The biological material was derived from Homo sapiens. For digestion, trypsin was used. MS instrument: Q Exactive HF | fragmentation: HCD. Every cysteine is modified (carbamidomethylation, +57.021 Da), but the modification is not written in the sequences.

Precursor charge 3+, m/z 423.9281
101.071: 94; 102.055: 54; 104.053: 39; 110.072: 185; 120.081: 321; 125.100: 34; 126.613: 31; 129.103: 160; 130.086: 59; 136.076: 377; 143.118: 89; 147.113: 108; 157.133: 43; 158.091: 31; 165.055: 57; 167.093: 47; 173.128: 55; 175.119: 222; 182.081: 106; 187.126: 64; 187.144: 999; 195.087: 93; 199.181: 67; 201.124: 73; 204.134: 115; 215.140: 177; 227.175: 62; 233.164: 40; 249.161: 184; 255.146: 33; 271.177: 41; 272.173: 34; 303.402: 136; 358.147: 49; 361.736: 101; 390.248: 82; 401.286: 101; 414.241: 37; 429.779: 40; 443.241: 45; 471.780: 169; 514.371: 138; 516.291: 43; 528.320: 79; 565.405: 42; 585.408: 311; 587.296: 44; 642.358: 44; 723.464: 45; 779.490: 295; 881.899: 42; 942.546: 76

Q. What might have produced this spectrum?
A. TLLYGHAILLR - 99%

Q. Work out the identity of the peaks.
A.
| m/z | ion |
|---|---|
| 187.144 | a(2) |
| 136.076 | immonium Y |
| 585.408 | y(5) |
| 779.490 | y(7) |
| 175.119 | y(1) |
| 110.072 | immonium H |
| 215.140 | b(2) |
| 471.780 | y(8)++ |
| 514.371 | y(4) |
| 401.286 | y(3) |
| 361.736 | y(6)++ |
| 195.087 | int. GH |
| 390.248 | y(7)++ |
| 528.320 | y(9)++ |
| 942.546 | y(8) |
| 199.181 | int. LL-CO |
| 227.175 | int. LL |
| 167.093 | int. GH-CO |
| 271.177 | y(2)-NH3 |
| 158.091 | y(1)-NH3 |

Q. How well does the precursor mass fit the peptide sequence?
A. Theory gives m/z 423.9274; the error is then +1.6 ppm.

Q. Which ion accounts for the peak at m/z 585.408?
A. m/z 585.408 is y(5): the last 5 residues (AILLR), charge 1+.

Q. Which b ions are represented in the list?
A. b2.

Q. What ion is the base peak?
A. That's a(2) at m/z 187.144, in other words the first 2 residues (TL), charge 1+, minus CO.